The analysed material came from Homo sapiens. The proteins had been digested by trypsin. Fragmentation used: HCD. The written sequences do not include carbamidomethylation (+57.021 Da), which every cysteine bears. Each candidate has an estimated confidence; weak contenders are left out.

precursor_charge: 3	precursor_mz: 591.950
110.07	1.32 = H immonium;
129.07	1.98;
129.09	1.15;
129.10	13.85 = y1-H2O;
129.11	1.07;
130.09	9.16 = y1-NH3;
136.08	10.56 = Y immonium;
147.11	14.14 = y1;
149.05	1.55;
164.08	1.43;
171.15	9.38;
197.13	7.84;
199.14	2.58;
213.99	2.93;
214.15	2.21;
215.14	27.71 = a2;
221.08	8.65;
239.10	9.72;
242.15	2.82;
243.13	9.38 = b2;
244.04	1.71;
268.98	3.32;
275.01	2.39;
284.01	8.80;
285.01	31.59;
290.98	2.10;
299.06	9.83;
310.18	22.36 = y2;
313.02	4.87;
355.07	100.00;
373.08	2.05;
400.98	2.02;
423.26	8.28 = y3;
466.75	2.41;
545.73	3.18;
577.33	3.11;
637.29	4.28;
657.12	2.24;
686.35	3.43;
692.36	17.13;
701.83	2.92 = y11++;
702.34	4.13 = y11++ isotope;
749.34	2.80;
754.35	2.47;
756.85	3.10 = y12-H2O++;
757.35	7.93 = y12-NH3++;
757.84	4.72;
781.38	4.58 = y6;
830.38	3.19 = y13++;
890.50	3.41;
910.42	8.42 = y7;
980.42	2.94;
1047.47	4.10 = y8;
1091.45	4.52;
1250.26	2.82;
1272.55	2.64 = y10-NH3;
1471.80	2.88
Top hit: IEQLQNHENEDIYK via the M+1 peak
Confidence: tentative
Alternatives: IEQ(+0.98)LQNHENEDIYK [doubtful]; IEQLQ(+0.98)NHENEDIYK [doubtful]; IEQLQN(+0.98)HENEDIYK [doubtful]
Protein: Importin subunit alpha-3 (KPNA4, O00629) | Residues: 462-475 | Species: Homo sapiens